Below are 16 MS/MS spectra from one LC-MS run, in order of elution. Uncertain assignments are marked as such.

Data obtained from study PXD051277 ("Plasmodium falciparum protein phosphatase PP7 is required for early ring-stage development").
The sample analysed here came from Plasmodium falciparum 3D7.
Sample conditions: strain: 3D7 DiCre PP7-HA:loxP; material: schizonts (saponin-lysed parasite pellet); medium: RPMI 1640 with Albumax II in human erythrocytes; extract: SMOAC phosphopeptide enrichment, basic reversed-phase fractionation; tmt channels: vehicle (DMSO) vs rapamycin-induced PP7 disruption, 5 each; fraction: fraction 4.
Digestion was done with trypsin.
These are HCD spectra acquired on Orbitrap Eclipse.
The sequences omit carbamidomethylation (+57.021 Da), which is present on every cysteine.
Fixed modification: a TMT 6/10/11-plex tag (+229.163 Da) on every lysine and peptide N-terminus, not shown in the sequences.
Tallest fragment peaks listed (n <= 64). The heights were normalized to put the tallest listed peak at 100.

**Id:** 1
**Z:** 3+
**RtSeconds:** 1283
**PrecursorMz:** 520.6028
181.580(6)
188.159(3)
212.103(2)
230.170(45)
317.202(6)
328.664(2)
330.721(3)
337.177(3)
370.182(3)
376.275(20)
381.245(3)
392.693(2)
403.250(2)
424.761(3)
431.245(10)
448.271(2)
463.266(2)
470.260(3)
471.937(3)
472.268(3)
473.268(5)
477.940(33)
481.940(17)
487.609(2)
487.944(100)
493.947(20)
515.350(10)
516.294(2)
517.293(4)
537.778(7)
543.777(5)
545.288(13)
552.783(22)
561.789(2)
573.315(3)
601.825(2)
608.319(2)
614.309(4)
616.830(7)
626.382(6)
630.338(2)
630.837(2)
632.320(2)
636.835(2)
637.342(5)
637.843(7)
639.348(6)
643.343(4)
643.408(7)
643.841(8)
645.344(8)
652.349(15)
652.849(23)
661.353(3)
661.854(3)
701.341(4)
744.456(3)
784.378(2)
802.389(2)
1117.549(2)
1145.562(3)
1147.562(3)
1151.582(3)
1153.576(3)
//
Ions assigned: whole tag (230.170); b1 (317.202); y3++ (330.721); y1 (376.275); y4++ (381.245); a2 (403.250); y5++ (424.761); b2 (431.245); parent-H3PO4+++ (487.944); y2-NH3 (515.350); y7-H3PO4++ (516.294); a3 (517.293); b8-H3PO4++ (543.777); b3 (545.288); y8-H3PO4++ (573.315); b4-H3PO4 (614.309); y3-NH3 (643.408); b5-H3PO4 (701.341); y4-NH3 (744.456); b6-H3PO4 (802.389)
Ranking: {"SNNS[+79.9663]STQRK": "50%", "SNNSS[+79.9663]TQRK": "50%"}
The peaks do not settle the modification site.

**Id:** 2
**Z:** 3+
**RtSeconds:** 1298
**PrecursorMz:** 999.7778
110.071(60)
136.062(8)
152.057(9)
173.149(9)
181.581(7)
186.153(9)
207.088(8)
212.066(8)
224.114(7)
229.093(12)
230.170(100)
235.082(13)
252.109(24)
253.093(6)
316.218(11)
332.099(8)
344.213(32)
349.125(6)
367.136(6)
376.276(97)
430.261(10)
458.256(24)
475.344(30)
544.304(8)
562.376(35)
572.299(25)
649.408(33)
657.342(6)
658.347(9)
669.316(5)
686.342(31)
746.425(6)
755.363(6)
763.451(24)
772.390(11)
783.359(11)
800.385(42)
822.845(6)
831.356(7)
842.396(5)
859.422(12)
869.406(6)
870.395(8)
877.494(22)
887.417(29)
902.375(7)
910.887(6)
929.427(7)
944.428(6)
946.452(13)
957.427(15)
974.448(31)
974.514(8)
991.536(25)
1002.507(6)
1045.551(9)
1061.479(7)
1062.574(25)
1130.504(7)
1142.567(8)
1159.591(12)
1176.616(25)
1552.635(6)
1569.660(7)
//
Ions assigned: imm. H (110.071); int. NH-CO (224.114); int. NN (229.093); whole tag (230.170); int. NH (252.109); a1 (316.218); b1 (344.213); y1 (376.276); a2 (430.261); b2 (458.256); y2 (475.344); a3 (544.304); y3 (562.376); b3 (572.299); y4 (649.408); y10++ (657.342); a4 (658.347); b4-NH3 (669.316); b4 (686.342); y5-NH3 (746.425); y5 (763.451); a5 (772.390); b5-NH3 (783.359); b5 (800.385); a6 (859.422); b6-H2O (869.406); b6-NH3 (870.395); y6 (877.494); b6 (887.417); a7 (946.452); b7-NH3 (957.427); b7 (974.448); y7-NH3 (974.514); y7 (991.536); y8-NH3 (1045.551); b8 (1061.479); y8 (1062.574); b9-H3PO4 (1130.504); y9-NH3 (1159.591); y9 (1176.616)
Ranking: {"NNNNNSSSS[+79.9663]NNNNHNANNNSSVK": "95%", "NNNNNSSS[+79.9663]SNNNNHNANNNSSVK": "5%"}
The peaks do not settle the modification site.
Precursor error: -0.3 ppm; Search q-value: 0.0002

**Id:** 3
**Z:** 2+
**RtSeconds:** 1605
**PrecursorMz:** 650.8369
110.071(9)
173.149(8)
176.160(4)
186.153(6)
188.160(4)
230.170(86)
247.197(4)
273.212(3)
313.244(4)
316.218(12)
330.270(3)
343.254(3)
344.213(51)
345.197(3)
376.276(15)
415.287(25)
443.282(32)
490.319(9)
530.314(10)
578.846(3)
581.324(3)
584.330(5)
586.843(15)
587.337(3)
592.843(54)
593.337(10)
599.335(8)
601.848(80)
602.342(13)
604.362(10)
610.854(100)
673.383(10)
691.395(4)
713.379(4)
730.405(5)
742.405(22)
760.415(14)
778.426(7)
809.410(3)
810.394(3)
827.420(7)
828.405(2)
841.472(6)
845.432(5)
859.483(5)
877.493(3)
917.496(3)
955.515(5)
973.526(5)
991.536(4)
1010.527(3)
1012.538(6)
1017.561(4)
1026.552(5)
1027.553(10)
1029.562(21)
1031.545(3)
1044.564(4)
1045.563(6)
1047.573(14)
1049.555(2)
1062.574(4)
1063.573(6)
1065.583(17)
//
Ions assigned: whole tag (230.170); a1 (316.218); b1 (344.213); y1 (376.276); a2 (415.287); b2 (443.282); y2 (490.319); b3 (530.314); y3-NH3 (587.337); b4-H3PO4 (599.335); parent-H3PO4++ (601.848); y3 (604.362); y4-H3PO4 (673.383); b5-H3PO4 (713.379); y5-H3PO4 (760.415); b6-H3PO4 (827.420); y6-H3PO4 (859.483)
Ranking: {"NVSS[+79.9663]NNK": "95%"}
Precursor error: +0.2 ppm

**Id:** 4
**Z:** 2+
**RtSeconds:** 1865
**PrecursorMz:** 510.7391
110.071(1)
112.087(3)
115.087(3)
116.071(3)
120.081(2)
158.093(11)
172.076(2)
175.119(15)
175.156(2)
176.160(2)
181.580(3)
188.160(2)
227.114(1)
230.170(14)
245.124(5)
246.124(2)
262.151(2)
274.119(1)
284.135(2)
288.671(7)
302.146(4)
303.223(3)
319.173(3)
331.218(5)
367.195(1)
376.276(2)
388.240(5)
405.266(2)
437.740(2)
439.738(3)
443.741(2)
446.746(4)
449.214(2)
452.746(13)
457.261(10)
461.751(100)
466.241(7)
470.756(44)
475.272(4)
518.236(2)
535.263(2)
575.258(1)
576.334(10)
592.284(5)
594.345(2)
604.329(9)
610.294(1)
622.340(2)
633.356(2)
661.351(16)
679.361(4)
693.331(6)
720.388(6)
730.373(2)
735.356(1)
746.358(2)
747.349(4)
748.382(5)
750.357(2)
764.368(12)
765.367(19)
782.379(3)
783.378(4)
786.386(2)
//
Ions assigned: imm. R-NH3 (112.087); imm. F (120.081); y1-NH3 (158.093); y1 (175.119); whole tag (230.170); y2-NH3 (245.124); y2 (262.151); y3-NH3 (302.146); a1 (303.223); y3 (319.173); b1 (331.218); b2 (388.240); y4-NH3 (449.214); b3-H3PO4 (457.261); parent-H3PO4++ (461.751); y4 (466.241); y5-H3PO4 (535.263); y6-H3PO4 (592.284); b4-H3PO4 (604.329); b5-H3PO4 (661.351); b6-H3PO4 (748.382)
Ranking: {"TGS[+79.9663]FGSR": "99%"}
Precursor error: -0.4 ppm

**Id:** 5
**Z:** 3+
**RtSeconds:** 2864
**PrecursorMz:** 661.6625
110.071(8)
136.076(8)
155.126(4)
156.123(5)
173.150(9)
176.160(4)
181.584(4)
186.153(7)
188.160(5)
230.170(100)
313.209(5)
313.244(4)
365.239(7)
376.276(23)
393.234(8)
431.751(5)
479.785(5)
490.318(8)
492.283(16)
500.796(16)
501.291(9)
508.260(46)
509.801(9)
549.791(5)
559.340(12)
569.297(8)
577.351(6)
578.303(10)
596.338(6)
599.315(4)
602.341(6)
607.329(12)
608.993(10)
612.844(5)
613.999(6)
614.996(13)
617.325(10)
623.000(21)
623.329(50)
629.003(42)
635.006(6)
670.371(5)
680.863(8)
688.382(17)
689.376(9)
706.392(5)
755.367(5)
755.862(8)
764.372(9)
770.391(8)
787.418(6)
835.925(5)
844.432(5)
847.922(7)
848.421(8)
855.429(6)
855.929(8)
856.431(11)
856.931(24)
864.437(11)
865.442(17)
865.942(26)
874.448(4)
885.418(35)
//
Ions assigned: imm. Y (136.076); whole tag (230.170); a1 (365.239); y1 (376.276); b1 (393.234); y2 (490.318); y6-H3PO4++ (500.796); b2 (508.260); y3-H3PO4 (559.340); b7++ (599.315); b3 (607.329); parent-H3PO4+++ (629.003); y4-H3PO4 (688.382); y9-H3PO4++ (689.376); b10-H3PO4++ (755.367); b10-H3PO4++ isotope (755.862); b4 (770.391); b5 (885.418)
Ranking: {"YDVYDRRES[+79.9663]NK": "99%"}
Precursor error: -0.4 ppm; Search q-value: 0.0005

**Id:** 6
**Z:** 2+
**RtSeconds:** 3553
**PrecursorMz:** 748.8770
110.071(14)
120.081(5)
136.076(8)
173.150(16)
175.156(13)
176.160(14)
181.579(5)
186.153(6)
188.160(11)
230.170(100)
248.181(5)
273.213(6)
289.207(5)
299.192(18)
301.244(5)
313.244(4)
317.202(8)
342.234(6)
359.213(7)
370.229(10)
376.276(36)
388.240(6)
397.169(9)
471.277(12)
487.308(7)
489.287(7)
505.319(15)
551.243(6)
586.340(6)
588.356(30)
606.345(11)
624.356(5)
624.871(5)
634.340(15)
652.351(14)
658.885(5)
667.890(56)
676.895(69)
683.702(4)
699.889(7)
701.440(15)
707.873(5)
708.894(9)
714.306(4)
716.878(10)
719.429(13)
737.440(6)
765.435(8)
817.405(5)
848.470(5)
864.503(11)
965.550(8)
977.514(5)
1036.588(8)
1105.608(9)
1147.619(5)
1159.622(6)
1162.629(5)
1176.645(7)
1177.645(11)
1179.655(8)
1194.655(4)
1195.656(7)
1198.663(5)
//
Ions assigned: imm. Y (136.076); whole tag (230.170); b2-H3PO4 (370.229); y1 (376.276); b1 (397.169); b3-H3PO4 (471.277); y2-H2O (487.308); y2 (505.319); b3-H2O (551.243); y3-CH4SO (588.356); b4-H3PO4 (634.340); y3 (652.351); parent-H3PO4++ (699.889); y4-CH4SO (701.440); b4-H2O (714.306); parent-CH4SO++ (716.878); y4 (765.435); y5-CH4SO (864.503); y6-CH4SO (965.550); y7-CH4SO (1036.588)
Ranking: {"S[+79.9663]ATYIM[+15.9949]EK": "80%", "SAT[+79.9663]YIM[+15.9949]EK": "15%"}
The peaks do not settle the modification site.

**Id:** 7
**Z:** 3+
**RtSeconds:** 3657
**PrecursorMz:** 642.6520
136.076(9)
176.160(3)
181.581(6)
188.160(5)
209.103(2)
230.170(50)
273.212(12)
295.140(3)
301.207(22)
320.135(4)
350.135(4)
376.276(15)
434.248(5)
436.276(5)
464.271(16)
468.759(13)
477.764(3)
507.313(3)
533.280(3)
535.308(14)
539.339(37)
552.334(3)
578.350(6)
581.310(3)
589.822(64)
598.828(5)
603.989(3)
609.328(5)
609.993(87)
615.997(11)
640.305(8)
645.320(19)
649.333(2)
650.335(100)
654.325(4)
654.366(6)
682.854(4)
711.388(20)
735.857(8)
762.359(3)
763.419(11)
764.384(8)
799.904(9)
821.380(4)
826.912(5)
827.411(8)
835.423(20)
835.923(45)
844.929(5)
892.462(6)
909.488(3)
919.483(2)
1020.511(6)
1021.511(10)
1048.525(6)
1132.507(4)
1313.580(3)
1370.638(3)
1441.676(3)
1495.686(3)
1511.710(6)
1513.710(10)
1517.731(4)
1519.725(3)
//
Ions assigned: imm. Y (136.076); whole tag (230.170); a1 (273.212); b1 (301.207); int. YAD (350.135); y1 (376.276); y5++ (434.248); a2 (436.276); b2 (464.271); y6-H3PO4++ (468.759); a3 (507.313); y7-H3PO4++ (533.280); b3 (535.308); y2 (539.339); y8-H3PO4++ (589.822); parent-H3PO4+++ (609.993); b10-H3PO4++ (645.320); b4 (650.335); y3 (654.366); y10-H3PO4++ (682.854); y4 (711.388); b5 (763.419); y11-H3PO4++ (764.384); b6 (892.462)
Ranking: {"AYADIES[+79.9663]RGDYK": "99%"}
Precursor error: +0.2 ppm; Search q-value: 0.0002

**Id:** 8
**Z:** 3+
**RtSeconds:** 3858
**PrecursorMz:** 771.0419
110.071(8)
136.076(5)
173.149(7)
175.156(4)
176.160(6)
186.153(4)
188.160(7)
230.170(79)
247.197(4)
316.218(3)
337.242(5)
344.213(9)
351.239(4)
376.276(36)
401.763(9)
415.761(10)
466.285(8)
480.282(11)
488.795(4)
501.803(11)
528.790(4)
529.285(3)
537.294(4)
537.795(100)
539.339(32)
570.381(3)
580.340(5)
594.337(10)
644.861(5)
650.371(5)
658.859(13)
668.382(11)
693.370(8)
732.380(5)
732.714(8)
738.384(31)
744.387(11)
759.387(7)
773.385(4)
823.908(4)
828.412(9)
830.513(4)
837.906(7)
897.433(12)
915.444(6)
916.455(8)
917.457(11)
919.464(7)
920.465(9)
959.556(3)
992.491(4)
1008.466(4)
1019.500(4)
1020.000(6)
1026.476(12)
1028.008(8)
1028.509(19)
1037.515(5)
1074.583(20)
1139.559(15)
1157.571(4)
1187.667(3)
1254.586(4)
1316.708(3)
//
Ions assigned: imm. Y (136.076); whole tag (230.170); a1 (316.218); b1 (344.213); b2++ (351.239); y1 (376.276); b3++ (415.761); b4++ (480.282); b5-H2O++ (528.790); b5-NH3++ (529.285); b5++ (537.795); y2 (539.339); b6++ (594.337); y3-H2O (650.371); b7++ (658.859); y3 (668.382); b8-H3PO4++ (693.370); parent-H3PO4+++ (738.384); b9-H3PO4++ (773.385); y4 (828.412); b3 (830.513); b10-H3PO4++ (837.906); y5-H3PO4 (897.433); b4 (959.556); y6-H3PO4 (1026.476); b5 (1074.583); y7-H3PO4 (1139.559); b6 (1187.667); y8-H3PO4 (1254.586); b7 (1316.708)
Ranking: {"NKEEDLES[+79.9663]CEYK": "99%"}
Precursor error: -0.9 ppm

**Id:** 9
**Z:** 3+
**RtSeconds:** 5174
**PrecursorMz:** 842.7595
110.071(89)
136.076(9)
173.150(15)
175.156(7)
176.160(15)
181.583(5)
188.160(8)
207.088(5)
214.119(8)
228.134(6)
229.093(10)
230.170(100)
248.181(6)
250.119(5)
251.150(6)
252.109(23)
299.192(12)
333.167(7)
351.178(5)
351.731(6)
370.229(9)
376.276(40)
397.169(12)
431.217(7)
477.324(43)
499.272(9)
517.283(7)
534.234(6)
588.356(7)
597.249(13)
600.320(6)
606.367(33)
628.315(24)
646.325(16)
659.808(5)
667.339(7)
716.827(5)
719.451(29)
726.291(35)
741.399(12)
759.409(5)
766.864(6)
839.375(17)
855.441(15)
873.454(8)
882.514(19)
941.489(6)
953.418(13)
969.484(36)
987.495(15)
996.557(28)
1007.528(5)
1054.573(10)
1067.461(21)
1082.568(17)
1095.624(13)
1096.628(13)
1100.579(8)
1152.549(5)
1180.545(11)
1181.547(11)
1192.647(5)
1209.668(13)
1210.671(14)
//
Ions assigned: imm. H (110.071); imm. Y (136.076); int. NV (214.119); int. IN (228.134); int. NN (229.093); whole tag (230.170); int. LH (251.150); int. HN (252.109); int. HNV (351.178); b2-H3PO4 (370.229); y1 (376.276); b1 (397.169); y2 (477.324); b3-H3PO4 (499.272); y3-H2O (588.356); b3 (597.249); y3 (606.367); b4-H3PO4 (628.315); b10-H3PO4++ (667.339); y4 (719.451); b4 (726.291); b5-H3PO4 (741.399); b5 (839.375); b6-H3PO4 (855.441); y5 (882.514); b6 (953.418); b7-H3PO4 (969.484); y6 (996.557); b7 (1067.461); b8-H3PO4 (1082.568); y7 (1095.624); y7 isotope (1096.628); a8 (1152.549); b8 (1180.545); b8 isotope (1181.547); y8-NH3 (1192.647); y8 (1209.668); y8 isotope (1210.671)
Ranking: {"S[+79.9663]AEEINNLHNVNYLETK": "99%"}
Precursor error: -0.1 ppm; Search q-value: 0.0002

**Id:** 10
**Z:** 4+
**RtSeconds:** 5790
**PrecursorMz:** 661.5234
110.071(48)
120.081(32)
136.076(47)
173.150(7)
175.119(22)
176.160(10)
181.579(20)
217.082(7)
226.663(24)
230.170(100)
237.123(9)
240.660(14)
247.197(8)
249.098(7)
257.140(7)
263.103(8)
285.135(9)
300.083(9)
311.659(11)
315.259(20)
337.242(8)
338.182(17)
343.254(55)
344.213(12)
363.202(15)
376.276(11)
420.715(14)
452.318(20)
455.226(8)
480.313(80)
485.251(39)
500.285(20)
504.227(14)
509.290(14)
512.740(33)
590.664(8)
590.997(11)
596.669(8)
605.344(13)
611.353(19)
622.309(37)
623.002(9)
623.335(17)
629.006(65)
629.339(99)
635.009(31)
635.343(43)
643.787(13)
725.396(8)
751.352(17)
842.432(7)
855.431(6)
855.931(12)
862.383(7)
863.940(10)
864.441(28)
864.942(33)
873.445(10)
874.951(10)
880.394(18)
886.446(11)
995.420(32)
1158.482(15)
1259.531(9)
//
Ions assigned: imm. H (110.071); imm. F (120.081); imm. Y (136.076); y1 (175.119); int. DT (217.082); whole tag (230.170); b2++ (240.660); int. HF-CO (257.140); int. DF (263.103); int. HF (285.135); y4++ (311.659); a1 (315.259); y2 (338.182); b1 (343.254); b4++ (363.202); b5++ (420.715); a2 (452.318); b6-H3PO4++ (455.226); b2 (480.313); y3 (485.251); b7-H3PO4++ (512.740); b3 (611.353); y4 (622.309); b9-H3PO4++ (643.787); b4 (725.396); y5 (751.352); y6-H2O (862.383); y6 (880.394); y7 (995.420); y8 (1158.482); y9 (1259.531)
Ranking: {"LHMNDS[+79.9663]DFDTYDEEHFYR": "99%"}
Precursor error: +0.8 ppm; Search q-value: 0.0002

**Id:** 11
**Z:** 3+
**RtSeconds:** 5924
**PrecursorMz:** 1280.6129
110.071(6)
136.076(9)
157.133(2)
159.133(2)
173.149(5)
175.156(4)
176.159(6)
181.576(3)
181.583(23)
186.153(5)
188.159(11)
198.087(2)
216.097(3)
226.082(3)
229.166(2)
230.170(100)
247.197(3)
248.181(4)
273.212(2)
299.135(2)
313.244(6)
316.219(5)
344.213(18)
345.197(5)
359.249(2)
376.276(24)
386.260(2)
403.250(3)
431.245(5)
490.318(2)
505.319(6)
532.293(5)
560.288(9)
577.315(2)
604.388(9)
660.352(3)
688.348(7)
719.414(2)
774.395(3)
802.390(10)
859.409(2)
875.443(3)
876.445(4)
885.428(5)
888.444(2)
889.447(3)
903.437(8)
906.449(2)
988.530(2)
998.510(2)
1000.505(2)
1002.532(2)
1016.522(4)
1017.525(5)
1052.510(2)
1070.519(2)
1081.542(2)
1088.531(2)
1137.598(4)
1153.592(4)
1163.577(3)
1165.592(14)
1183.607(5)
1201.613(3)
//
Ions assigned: none made
Ranking: no peptide assigned

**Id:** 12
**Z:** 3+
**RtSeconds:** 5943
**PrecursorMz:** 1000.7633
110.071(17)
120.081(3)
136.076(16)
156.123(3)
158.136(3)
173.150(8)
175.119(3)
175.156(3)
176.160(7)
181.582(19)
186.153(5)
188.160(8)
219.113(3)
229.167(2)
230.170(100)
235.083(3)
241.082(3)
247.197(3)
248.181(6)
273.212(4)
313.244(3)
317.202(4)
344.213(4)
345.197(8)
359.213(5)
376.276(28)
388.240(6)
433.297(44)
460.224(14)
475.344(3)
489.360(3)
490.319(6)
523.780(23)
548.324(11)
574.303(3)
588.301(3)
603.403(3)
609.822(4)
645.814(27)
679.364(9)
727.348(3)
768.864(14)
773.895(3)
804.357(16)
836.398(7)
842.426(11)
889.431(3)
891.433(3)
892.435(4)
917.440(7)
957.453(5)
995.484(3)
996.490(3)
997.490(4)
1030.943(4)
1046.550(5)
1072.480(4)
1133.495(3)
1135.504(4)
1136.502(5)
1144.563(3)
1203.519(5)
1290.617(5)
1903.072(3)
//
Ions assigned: imm. Y (136.076); whole tag (230.170); a1 (317.202); b1 (345.197); y1 (376.276); y2 (433.297); b2 (460.224); b5++ (523.780); y3 (548.324); b6++ (588.301); b7++ (645.814); y4 (679.364); b8++ (727.348); b9-H3PO4++ (768.864); y5 (842.426); y6 (957.453); b13-H3PO4++ (1030.943); b5 (1046.550); y7 (1072.480); y8 (1203.519); b7 (1290.617)
Ranking: {"DDKNDEDYT[+79.9663]YMDDYMDGK": "99%"}
Precursor error: -0.6 ppm; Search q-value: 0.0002

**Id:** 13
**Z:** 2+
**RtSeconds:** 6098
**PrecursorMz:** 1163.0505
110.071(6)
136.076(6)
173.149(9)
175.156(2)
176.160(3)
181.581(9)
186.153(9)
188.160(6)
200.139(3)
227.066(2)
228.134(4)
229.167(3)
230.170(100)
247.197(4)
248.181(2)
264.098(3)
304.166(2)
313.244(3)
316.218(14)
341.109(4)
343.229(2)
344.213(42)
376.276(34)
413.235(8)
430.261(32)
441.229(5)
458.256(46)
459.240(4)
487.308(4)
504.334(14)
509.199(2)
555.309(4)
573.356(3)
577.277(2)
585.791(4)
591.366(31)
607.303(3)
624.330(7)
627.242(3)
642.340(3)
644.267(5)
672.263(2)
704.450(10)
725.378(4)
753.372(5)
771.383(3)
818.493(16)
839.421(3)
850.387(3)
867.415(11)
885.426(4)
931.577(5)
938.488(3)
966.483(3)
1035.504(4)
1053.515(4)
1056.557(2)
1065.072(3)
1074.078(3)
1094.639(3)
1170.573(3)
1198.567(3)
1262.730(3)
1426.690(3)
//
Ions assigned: imm. Y (136.076); int. IN-CO (200.139); int. IN (228.134); whole tag (230.170); a1 (316.218); b1 (344.213); y1 (376.276); a2 (430.261); b2-NH3 (441.229); b2 (458.256); y2-NH3 (487.308); y2 (504.334); b3 (555.309); y3-H2O (573.356); y3 (591.366); b4-H3PO4 (624.330); y4 (704.450); b5-H3PO4 (753.372); y5 (818.493); b6-H3PO4 (867.415); y6 (931.577); b7-H3PO4 (966.483); y7 (1094.639); y9-H3PO4 (1262.730)
Ranking: {"NNPS[+79.9663]ENVS[+79.9663]YINISQK": "60%", "NNPSENVS[+79.9663]Y[+79.9663]INISQK": "35%"}
The peaks do not settle the modification site.

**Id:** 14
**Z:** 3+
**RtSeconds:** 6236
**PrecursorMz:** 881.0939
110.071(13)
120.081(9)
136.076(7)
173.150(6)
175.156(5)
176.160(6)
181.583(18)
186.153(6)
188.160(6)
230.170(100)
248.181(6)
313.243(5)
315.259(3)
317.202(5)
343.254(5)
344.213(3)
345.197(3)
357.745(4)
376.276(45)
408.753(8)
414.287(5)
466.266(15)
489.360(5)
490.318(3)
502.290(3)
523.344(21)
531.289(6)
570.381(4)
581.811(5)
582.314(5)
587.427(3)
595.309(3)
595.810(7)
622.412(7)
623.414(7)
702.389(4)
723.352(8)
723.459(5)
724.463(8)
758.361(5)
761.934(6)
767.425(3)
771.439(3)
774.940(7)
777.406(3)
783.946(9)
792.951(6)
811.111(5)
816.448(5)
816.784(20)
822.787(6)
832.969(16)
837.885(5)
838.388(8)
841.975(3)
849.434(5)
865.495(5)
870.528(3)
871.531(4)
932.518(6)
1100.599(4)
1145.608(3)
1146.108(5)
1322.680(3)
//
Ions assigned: imm. F (120.081); whole tag (230.170); y1 (376.276); b3++ (408.753); b4++ (466.266); y2 (523.344); b1 (587.427); b6++ (595.309); y3 (622.412); y4 (723.459); y5 (870.528)
Ranking: {"KNDDEEAS[+79.9663]DGGDFTVFK": "99%"}
Precursor error: +1.3 ppm; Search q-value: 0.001

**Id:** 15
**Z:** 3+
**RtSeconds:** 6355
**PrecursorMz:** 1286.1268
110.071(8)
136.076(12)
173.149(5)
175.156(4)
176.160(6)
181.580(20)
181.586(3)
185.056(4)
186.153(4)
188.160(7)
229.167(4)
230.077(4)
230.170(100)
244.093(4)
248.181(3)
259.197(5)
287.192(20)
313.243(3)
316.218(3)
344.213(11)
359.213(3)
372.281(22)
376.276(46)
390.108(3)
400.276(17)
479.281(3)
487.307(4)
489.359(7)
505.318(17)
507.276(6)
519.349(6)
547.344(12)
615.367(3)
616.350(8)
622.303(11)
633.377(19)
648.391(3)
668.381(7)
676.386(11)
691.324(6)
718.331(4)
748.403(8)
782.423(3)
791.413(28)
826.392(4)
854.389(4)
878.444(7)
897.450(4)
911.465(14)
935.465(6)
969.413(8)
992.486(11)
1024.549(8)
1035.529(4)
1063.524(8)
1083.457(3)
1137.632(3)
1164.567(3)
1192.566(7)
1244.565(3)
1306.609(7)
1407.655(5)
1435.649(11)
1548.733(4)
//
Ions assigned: imm. Y (136.076); whole tag (230.170); a1 (316.218); b1 (344.213); y1 (376.276); int. DNC (390.108); a2 (479.281); y2-H2O (487.307); y2 (505.318); b2 (507.276); b3 (622.303); y3 (668.381); b4-H3PO4 (691.324); y4 (782.423); b5-H3PO4 (854.389); y5 (897.450); b6-H3PO4 (969.413); b7-H3PO4 (1083.457); y8-H3PO4 (1244.565)
Ranking: {"NYDS[+79.9663]YDNCDNYDNCDNYDS[+79.9663]YDNYEK": "75%", "NYDS[+79.9663]YDNCDNYDNCDNY[+79.9663]DSYDNYEK": "10%", "NYDS[+79.9663]YDNCDNY[+79.9663]DNCDNYDSYDNYEK": "5%"}
The peaks do not settle the modification site.

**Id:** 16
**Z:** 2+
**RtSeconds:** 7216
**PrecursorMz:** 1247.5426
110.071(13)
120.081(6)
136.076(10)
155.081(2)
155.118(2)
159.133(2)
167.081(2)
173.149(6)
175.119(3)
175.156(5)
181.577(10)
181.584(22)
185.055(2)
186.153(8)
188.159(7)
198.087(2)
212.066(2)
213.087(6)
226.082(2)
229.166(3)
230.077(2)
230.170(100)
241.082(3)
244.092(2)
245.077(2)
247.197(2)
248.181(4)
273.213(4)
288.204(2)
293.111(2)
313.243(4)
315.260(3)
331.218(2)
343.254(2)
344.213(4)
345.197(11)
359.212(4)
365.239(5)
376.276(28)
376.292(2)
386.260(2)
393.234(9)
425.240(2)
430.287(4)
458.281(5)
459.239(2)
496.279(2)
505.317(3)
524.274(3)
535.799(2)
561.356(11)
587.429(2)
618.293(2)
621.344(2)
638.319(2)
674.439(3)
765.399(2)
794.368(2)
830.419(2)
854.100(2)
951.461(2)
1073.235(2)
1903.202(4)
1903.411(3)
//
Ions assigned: imm. F (120.081); imm. Y (136.076); whole tag (230.170); a1 (365.239); y1 (376.276); b1 (393.234); a2 (496.279); b2 (524.274); y3 (561.356); b3 (638.319); y4 (674.439); b5-H3PO4 (794.368)
Ranking: {"YMNS[+79.9663]SNS[+79.9663]DNGDFVIGQK": "55%", "YMNSS[+79.9663]NS[+79.9663]DNGDFVIGQK": "35%"}
The peaks do not settle the modification site.